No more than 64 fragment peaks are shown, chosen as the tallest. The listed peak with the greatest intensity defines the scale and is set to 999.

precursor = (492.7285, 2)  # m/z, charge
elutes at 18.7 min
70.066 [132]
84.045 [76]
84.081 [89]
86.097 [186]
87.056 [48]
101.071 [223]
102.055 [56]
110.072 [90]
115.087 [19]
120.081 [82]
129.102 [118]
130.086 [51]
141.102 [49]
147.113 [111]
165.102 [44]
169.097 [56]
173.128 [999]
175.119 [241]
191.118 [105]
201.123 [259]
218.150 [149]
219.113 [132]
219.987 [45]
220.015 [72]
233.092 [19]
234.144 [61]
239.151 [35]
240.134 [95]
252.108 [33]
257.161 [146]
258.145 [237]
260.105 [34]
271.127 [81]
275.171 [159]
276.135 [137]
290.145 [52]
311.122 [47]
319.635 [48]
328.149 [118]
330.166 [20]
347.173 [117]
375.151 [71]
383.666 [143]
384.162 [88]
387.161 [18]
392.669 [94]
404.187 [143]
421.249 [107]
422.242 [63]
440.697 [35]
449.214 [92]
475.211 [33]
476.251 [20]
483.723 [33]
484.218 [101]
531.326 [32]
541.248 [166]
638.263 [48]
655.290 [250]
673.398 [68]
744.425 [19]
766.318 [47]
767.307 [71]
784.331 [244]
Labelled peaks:
84.05	immonium E-H2O
86.10	immonium L/I
87.06	immonium N
102.06	immonium E
110.07	immonium H
173.13	a2+
175.12	y1+
201.12	b2+
252.11	int. NH
271.13	y4++
290.15	y2+
319.64	y5-NH3++
328.15	y5++
330.17	b3+
383.67	y6-H2O++
387.16	y3-NH3+
392.67	y6++
404.19	y3+
440.70	y7-NH3++
449.21	y7++
483.72	prec-H2O++
484.22	prec-NH3++
541.25	y4+
638.26	y5-NH3+
655.29	y5+
766.32	y6-H2O+
767.31	y6-NH3+
784.33	y6+
Peptide call: SLENHNDR (prob. 0.99)
Molecular formula: C38H61N15O16; Error: +0.4 ppm; Matched intensity: 55%; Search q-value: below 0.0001; Protein match: Klaroid protein (koi, A0A0B4KEE4); Organism: Drosophila melanogaster; Observed mass: 983.442 Da; Order taken from the database: none

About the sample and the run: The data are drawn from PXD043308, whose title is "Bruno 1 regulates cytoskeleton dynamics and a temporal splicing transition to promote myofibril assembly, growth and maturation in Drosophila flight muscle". The sample was taken from Drosophila melanogaster. The sample: material: flight muscle. Protein digestion was performed with trypsin. Fragmentation: HCD; instrument: Q Exactive HF.